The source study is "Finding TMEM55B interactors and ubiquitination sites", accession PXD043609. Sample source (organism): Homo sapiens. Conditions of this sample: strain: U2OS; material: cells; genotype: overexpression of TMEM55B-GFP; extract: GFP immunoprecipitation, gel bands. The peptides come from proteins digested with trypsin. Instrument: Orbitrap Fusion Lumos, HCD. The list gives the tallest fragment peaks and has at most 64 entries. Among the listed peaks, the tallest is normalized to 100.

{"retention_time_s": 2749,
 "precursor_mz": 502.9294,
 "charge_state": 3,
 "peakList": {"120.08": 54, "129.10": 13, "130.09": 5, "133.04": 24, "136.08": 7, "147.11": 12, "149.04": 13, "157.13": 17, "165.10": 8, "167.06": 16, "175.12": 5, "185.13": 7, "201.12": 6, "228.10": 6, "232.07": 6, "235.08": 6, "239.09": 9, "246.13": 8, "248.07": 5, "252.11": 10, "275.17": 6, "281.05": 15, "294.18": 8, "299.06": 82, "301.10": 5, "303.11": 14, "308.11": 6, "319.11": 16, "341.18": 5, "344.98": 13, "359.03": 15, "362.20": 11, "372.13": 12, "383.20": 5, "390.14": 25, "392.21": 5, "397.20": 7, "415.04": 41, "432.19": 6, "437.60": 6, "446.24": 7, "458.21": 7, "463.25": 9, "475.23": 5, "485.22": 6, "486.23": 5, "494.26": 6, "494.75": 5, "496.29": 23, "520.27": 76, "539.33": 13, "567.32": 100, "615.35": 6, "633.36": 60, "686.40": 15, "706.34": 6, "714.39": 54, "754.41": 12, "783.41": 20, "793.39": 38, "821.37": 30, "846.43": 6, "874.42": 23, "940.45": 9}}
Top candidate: REPLAFC[+57.0215]LGTSGAK
Estimated probability: 0.99
Modifications: carbamidomethylation on C7
Bonds covered: 10 of 13
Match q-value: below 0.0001
Taxon: Homo sapiens
What each peak is: {"567.32": "b5", "520.27": "y6", "633.36": "y7", "714.39": "b6", "120.08": "imm. F", "793.39": "y8", "133.04": "imm. C(cam)", "496.29": "b4", "874.42": "b7", "157.13": "internal LA-CO", "686.40": "a6", "129.10": "y1-H2O", "539.33": "a5", "147.11": "y1", "362.20": "y4", "940.45": "y9", "463.25": "y5", "397.20": "y8++", "185.13": "internal LA", "494.26": "b8++", "846.43": "a7", "615.35": "y7-H2O", "308.11": "internal FC[+57.0215]", "432.19": "internal C[+57.0215]LGT", "201.12": "y2-NH3", "275.17": "y3", "383.20": "b3", "130.09": "y1-NH3"}